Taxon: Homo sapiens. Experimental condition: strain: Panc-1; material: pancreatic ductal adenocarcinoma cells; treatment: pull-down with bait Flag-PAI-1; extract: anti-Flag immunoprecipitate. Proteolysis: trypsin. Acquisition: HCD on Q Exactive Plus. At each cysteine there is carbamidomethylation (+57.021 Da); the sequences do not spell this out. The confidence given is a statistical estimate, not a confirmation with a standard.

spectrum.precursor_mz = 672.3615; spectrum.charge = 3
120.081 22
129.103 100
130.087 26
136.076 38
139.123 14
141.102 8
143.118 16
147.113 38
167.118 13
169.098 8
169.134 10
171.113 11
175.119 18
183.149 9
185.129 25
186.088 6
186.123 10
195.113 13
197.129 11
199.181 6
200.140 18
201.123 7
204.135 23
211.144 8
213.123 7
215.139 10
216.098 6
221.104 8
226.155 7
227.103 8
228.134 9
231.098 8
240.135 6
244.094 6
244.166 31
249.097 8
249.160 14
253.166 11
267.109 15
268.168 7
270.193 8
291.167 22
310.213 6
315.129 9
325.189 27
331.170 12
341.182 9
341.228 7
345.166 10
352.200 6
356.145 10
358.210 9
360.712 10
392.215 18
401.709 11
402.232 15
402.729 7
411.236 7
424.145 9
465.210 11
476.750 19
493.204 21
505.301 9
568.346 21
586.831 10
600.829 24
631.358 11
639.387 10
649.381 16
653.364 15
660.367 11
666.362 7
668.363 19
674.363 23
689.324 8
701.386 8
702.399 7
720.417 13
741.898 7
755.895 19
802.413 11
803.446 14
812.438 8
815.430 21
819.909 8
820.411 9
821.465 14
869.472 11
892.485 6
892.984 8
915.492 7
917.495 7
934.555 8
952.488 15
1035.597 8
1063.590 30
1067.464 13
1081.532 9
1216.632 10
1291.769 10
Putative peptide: LRAPPNATLEHFYLTSGK [almost certain, 99%]
Modified residues: none
Monoisotopic mass: 2014.0636 Da
Mass error: -0.5 ppm
Cleavages seen: 14 of 17
Protein: Ceramide synthase 2 (CERS2, Q96G23)
Species: Homo sapiens
Order not shown by the fragments: L1-R2, P4-N6
Labelled peaks: 120.081 immonium F | 129.103 y_1-H2O+ | 130.087 y_1-NH3+ | 136.076 immonium Y | 141.102 internal AP-CO | 147.113 y_1+ | 167.118 internal PP-CO | 169.098 internal AP | 186.088 internal NA | 186.123 y_2-H2O+ | 195.113 internal PP | 197.129 internal TL-H2O | 204.135 y_2+ | 215.139 internal TL | 249.097 internal EH-H2O | 253.166 b_2-NH3+ | 267.109 internal EH | 270.193 b_2+ | 291.167 y_3+ | 341.228 b_3+ | 352.200 b_7-NH3++ | 360.712 b_7++ | 392.215 y_4+ | 402.232 b_8-H2O++ | 411.236 b_8++ | 476.750 y_8++ | 505.301 y_5+ | 600.829 b_11++ | 649.381 b_6+ | 666.362 precursor-H2O+++ | 668.363 y_6+ | 674.363 b_12++ | 720.417 b_7+ | 755.895 b_13++ | 803.446 b_8-H2O+ | 812.438 b_14++ | 815.430 y_7+ | 821.465 b_8+ | 934.555 b_9+ | 952.488 y_8+ | 1035.597 a_10+ | 1063.590 b_10+ | 1081.532 y_9+